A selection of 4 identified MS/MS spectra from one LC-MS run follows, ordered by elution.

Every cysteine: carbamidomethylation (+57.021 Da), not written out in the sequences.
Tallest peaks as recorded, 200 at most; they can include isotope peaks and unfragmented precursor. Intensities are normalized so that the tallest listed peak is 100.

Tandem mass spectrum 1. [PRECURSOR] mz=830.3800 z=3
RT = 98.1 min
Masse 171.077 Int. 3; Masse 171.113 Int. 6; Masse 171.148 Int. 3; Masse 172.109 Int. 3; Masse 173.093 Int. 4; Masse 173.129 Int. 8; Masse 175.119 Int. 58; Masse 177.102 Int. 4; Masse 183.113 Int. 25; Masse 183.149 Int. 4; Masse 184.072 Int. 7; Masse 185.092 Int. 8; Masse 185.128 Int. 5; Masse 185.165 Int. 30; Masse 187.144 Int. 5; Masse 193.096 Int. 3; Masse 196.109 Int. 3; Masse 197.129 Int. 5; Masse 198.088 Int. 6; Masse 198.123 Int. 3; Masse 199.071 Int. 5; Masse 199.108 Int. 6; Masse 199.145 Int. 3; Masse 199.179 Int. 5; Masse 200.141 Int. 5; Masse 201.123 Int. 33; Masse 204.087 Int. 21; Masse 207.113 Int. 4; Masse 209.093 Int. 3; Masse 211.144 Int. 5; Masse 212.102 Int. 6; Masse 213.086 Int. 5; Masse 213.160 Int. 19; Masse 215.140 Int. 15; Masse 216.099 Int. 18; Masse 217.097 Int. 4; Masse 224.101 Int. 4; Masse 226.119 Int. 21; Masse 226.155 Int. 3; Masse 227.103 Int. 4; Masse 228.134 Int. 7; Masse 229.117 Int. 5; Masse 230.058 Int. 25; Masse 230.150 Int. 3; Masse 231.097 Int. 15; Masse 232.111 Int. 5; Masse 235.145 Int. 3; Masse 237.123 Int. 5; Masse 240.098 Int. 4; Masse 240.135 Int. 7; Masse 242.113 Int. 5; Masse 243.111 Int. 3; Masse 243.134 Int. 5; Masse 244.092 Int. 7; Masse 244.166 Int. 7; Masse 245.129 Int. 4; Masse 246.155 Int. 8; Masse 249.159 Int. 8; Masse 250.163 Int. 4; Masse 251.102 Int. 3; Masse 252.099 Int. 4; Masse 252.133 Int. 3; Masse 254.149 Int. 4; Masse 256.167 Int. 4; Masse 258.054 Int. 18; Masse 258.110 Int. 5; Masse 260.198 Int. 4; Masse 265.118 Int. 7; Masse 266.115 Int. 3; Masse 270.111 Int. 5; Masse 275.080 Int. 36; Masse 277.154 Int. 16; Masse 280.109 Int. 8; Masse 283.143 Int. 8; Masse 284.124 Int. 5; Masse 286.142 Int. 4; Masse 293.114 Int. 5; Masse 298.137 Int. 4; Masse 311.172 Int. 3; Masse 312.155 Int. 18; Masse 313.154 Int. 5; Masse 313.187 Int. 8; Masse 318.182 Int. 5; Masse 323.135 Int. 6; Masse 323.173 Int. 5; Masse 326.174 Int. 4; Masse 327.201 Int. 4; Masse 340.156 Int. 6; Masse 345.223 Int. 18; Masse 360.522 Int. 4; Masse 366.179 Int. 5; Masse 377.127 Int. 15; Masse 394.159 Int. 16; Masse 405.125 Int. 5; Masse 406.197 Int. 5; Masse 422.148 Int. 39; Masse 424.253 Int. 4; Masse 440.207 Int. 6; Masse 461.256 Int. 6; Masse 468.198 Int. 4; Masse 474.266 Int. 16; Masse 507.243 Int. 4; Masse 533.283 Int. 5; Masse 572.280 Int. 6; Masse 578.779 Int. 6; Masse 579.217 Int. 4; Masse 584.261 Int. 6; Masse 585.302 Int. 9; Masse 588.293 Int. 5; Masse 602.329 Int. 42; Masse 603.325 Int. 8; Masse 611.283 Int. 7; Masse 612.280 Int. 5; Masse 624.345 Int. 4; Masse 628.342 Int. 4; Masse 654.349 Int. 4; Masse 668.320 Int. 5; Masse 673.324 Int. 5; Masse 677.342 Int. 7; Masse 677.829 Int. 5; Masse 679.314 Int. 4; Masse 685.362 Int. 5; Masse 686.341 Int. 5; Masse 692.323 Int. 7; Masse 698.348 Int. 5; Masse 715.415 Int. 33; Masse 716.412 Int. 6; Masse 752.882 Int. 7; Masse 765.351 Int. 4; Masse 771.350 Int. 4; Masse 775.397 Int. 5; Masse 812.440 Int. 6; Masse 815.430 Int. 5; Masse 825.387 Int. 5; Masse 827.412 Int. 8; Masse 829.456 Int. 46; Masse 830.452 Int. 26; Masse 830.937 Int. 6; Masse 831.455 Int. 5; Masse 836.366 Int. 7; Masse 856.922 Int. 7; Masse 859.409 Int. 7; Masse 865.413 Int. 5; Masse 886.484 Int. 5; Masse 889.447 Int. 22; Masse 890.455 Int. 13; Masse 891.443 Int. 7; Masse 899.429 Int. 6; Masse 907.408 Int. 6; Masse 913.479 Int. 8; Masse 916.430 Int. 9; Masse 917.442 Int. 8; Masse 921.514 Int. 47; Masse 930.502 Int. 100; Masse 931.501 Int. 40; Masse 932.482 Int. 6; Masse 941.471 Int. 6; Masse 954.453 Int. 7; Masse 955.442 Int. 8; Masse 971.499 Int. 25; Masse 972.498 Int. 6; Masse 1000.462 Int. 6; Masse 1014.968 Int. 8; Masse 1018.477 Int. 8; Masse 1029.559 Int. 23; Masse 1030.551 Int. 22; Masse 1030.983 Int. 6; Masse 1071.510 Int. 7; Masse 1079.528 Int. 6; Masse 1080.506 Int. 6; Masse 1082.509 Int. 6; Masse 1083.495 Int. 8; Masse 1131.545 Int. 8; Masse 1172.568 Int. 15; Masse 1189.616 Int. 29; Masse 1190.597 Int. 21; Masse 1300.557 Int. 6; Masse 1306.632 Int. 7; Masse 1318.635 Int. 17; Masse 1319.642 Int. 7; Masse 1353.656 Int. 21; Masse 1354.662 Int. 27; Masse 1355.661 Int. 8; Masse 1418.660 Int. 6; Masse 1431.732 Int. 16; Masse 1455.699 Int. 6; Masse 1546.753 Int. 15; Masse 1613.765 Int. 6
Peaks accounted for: 930.502 = y8 | 175.119 = y1 | 602.329 = y5 | 931.501 = y8 M+1 | 422.148 = b3 | 275.080 = b2 | 715.415 = y6 | 1189.616 = y10 | 1029.559 = y9 | 345.223 = y3 | 258.054 = b2-NH3 | 1318.635 = y11 | 1431.732 = y12 | 474.266 = y4 | 394.159 = a3 | 1546.753 = y13 | 1172.568 = y10-NH3 | 585.302 = y5-NH3 | 246.155 = y2 | 913.479 = y8-NH3 | 1319.642 = y11 M+1 | 716.412 = y6 M+1 | 812.440 = y7-NH3 | 405.125 = b3-NH3
Putative peptide: CNFYDNKDLECVTNLQEVAR with an M+1 precursor (strong)
Molecular formula: C104H162N30O37S2

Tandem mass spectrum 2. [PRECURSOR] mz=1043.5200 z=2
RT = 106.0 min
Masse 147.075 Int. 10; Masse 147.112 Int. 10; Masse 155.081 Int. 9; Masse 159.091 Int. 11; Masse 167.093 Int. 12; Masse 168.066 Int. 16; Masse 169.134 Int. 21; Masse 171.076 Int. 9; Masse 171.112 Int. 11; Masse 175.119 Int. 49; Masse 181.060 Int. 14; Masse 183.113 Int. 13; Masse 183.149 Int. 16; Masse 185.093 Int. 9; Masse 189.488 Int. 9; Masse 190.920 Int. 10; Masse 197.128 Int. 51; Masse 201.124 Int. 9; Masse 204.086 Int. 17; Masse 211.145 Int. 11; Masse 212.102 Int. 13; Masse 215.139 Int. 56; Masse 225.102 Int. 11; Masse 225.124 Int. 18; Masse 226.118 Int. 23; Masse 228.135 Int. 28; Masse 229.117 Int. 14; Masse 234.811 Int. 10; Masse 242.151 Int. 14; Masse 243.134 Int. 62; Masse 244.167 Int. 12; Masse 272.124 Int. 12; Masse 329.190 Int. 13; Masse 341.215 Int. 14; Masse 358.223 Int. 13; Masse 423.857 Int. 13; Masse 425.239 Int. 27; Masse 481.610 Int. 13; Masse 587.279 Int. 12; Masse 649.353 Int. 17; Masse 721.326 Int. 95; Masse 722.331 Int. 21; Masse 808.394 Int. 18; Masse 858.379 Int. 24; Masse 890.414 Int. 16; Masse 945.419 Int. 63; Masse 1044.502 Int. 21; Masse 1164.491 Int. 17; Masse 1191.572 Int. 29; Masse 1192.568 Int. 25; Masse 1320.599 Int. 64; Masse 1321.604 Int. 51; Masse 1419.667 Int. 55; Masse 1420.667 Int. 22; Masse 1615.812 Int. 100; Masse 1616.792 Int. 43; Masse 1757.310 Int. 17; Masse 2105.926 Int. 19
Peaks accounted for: 1615.812 = y14 | 721.326 = y6 | 1320.599 = y11 | 945.419 = y8 | 243.134 = b2 | 215.139 = a2 | 1419.667 = y12 | 1321.604 = y11 M+1 | 197.128 = PV internal | 175.119 = y1 | 1191.572 = y10 | 425.239 = LN[Deamidated]PV internal | 1192.568 = y10 M+1 | 858.379 = y7 | 1420.667 = y12 M+1 | 169.134 = PV-CO internal | 722.331 = y6 M+1 | 225.124 = b2-H2O | 808.394 = y14(2+) | 649.353 = b6-H2O | 229.117 = LN[Deamidated] internal | 587.279 = y10-H2O(2+) | 185.093 = PS internal | 201.124 = LN[Deamidated]-CO internal
Putative peptide: ELLN[Deamidated]PVVEFVSHPSTTCR (strong)
Molecular formula: C91H144N24O30S

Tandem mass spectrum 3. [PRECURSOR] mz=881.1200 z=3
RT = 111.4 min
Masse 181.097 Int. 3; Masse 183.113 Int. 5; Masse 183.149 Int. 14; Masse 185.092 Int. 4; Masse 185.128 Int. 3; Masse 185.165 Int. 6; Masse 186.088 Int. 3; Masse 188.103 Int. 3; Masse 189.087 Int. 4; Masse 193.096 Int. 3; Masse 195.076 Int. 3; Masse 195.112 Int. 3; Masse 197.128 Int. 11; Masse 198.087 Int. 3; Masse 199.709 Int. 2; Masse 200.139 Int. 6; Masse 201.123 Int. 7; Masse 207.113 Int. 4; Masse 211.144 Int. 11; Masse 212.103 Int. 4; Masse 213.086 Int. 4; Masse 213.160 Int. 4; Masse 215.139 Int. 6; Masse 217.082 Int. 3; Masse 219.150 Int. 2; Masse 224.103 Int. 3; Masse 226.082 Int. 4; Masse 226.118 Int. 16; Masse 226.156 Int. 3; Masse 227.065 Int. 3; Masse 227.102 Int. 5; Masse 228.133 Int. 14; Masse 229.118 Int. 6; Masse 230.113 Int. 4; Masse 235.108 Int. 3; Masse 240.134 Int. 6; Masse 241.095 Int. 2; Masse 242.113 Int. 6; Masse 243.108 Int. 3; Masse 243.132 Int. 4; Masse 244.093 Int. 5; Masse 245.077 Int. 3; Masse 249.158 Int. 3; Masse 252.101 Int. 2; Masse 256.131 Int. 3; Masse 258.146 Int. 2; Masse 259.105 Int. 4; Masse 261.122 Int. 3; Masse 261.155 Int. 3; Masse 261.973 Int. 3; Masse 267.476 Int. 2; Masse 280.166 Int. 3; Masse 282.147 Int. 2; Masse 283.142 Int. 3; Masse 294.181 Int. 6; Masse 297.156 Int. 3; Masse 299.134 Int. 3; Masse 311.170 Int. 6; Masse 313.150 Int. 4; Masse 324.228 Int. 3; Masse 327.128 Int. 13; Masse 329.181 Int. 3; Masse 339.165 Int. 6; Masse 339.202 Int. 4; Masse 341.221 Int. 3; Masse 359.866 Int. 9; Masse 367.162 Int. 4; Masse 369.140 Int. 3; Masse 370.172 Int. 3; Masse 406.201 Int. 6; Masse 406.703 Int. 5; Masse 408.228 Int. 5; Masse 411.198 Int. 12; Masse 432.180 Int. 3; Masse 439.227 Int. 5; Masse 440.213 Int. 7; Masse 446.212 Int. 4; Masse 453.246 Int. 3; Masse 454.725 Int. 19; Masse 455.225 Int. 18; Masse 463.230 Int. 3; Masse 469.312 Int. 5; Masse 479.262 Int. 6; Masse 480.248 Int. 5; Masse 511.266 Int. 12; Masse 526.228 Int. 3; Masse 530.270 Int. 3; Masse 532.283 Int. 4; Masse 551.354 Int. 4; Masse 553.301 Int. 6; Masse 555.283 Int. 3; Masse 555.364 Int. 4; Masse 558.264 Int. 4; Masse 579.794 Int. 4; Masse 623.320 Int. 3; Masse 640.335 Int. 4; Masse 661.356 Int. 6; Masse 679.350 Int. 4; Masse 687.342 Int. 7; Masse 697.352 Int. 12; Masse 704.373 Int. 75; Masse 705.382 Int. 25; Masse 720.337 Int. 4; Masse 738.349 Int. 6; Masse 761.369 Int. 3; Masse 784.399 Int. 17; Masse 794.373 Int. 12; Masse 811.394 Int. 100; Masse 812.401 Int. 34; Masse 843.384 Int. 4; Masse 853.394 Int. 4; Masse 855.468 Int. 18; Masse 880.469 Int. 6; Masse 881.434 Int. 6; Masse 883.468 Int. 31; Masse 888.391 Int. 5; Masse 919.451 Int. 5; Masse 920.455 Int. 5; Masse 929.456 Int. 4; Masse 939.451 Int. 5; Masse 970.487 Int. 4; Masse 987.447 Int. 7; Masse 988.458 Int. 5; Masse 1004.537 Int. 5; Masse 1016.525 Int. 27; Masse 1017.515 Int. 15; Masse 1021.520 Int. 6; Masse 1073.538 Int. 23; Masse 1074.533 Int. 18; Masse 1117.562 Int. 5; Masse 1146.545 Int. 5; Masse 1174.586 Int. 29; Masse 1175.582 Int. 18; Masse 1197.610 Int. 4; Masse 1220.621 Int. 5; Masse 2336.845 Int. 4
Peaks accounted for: 704.373 = y6 | 1174.586 = y11 | 1016.525 = y9 | 705.382 = y6 M+1 | 1073.538 = y10 | 1175.582 = y11 M+1 | 1074.533 = y10 M+1 | 411.198 = PQAN internal | 687.342 = y6-NH3 | 479.262 = y4 | 311.170 = NLT-H2O internal | 294.181 = y2 | 242.113 = GPS internal | 240.134 = y4(2+) | 408.228 = y3 | 259.105 = SGN internal | 313.150 = PSQ internal | 551.354 = PLLNL internal | 558.264 = PQANF internal | 370.172 = GPSQ internal | 256.131 = TGP internal | 369.140 = b3-CH4SO | 329.181 = NLT internal | 341.221 = NIL internal | 324.228 = PLL internal | 297.156 = PQA internal | 224.103 = GPS-H2O internal | 241.095 = SGN-H2O internal | 258.146 = LSG internal
Putative peptide: [Acetyl]-M[Oxidation]ENILSGNPLLNLTGPSQPQANFK (strong)
Molecular formula: C115H185N31O38S

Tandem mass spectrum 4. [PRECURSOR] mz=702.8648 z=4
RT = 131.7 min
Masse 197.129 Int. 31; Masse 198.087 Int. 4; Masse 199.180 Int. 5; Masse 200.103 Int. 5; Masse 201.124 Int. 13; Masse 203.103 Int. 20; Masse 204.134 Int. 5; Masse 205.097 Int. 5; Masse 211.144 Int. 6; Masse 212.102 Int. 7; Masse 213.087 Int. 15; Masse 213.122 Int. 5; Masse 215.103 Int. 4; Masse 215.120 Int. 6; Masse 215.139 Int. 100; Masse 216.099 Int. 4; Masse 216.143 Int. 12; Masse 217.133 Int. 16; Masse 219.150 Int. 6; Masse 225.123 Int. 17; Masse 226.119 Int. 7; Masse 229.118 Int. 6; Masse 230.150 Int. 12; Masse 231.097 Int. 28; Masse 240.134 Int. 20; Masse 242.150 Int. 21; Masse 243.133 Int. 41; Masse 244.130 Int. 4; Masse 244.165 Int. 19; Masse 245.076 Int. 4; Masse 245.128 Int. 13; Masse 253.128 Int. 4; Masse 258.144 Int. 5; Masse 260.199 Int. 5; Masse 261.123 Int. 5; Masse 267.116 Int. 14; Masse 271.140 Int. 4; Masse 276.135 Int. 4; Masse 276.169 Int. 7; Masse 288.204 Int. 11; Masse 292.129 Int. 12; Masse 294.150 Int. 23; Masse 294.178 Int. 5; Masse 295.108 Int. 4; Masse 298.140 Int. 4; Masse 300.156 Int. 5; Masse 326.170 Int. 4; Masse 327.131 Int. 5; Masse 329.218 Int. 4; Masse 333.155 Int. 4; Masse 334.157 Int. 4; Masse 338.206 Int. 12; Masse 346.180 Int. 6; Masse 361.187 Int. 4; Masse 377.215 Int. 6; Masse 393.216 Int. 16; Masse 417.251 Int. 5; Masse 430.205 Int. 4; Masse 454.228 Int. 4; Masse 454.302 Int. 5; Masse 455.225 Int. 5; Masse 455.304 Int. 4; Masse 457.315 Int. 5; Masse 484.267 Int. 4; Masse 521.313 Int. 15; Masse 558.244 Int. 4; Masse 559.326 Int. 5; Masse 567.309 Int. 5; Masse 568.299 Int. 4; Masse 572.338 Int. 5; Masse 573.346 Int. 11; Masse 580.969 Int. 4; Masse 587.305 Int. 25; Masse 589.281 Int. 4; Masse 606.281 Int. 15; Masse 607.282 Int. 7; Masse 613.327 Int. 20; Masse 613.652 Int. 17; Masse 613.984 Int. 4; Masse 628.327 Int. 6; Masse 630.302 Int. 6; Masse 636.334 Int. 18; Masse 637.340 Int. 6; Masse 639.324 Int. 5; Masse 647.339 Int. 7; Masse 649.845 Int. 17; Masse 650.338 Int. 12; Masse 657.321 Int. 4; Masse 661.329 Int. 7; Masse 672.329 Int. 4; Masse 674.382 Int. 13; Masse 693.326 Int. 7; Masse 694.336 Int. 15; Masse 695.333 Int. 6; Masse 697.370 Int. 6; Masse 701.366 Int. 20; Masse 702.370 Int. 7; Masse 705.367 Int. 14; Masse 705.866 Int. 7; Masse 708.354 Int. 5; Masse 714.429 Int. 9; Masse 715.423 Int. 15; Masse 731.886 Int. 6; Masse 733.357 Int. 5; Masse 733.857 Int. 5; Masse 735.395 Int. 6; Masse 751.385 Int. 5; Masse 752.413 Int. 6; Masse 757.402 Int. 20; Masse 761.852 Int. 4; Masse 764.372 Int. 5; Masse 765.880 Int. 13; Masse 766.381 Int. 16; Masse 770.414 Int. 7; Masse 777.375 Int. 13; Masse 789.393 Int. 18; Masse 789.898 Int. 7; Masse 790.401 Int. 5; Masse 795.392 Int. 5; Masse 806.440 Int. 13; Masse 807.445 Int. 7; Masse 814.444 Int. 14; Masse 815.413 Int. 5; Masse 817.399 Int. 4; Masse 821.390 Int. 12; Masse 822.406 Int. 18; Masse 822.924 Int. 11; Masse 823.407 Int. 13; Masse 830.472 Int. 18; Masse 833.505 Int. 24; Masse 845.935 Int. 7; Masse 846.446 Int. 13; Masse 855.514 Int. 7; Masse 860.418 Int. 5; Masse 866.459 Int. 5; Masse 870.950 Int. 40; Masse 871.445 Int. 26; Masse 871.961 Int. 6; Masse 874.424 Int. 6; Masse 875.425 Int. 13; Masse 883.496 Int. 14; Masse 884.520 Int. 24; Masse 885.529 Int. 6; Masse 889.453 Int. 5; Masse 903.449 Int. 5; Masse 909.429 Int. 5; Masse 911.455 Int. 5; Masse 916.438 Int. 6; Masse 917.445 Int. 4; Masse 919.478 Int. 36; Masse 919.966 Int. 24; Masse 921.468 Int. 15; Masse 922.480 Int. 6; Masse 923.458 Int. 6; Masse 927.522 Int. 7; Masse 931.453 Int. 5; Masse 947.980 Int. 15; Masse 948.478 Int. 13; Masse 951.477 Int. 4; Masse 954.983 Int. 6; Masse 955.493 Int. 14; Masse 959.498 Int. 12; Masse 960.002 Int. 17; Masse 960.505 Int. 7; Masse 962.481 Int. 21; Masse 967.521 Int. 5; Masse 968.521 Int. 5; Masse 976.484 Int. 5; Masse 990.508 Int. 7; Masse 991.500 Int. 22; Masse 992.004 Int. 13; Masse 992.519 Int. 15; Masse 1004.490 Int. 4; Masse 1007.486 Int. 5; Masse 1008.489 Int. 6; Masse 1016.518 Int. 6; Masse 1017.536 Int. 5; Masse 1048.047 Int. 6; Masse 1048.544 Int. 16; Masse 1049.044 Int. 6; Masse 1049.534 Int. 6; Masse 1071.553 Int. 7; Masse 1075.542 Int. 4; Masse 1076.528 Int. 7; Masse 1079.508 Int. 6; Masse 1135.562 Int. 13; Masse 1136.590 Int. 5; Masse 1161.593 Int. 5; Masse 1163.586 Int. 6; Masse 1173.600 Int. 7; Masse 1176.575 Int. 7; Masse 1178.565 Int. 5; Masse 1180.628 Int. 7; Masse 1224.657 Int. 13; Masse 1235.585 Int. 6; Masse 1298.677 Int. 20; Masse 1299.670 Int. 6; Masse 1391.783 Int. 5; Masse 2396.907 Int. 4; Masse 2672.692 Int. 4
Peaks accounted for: 215.139 = a2 | 243.133 = b2 | 919.478 = y16(2+) | 294.150 = y2 | 991.500 = y18(2+) | 613.327 = y16(3+) | 240.134 = LSG-H2O internal | 636.334 = y5 | 789.393 = y14(2+) | 960.002 = y18-CH4SO(2+) M+1 | 225.123 = b2-H2O | 393.216 = y3 | 947.980 = y17(2+) | 521.313 = y4 | 921.468 = y8 | 948.478 = y17(2+) M+1 | 1135.562 = y10 | 992.004 = y18(2+) M+1 | 806.440 = y7 | 959.498 = y18-CH4SO(2+) | 230.150 = y2-CH4SO | 338.206 = b3-H2O | 216.143 = a2 M+1 | 292.129 = SGF internal | 789.898 = y14(2+) M+1 | 845.935 = y15(2+) | 661.329 = y18(3+) | 807.445 = y7 M+1 | 960.505 = y18-CH4SO(2+) M+2 | 731.886 = y13(2+) | 735.395 = y6 | 637.340 = y5 M+1 | 1048.047 = y19(2+) | 567.309 = b5-H2O | 572.338 = y5-CH4SO | 790.401 = y14(2+) M+2 | 457.315 = y4-CH4SO | 300.156 = LDA internal | 258.144 = LSG internal | 903.449 = y8-H2O | 484.267 = b4 | 276.135 = y2-H2O | 568.299 = b5-NH3 | 329.218 = y3-CH4SO
Putative peptide: ELLQTELSGFLDAQKDVDAVDKVM[Oxidation]K (very strong)
Molecular formula: C122H202N30O43S

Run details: Sampled organism(s): Homo sapiens. Cryosections lysed in urea/ammonium bicarbonate, reduced, alkylated, trypsin digested; SCX microspin fractionation with KCl step elution (0–500 mM), C18 desalting; nano-LC C18 50 cm 3 h gradient, Q Exactive top10 DDA HCD. Proteins were subjected to digestion with trypsin. These are HCD spectra.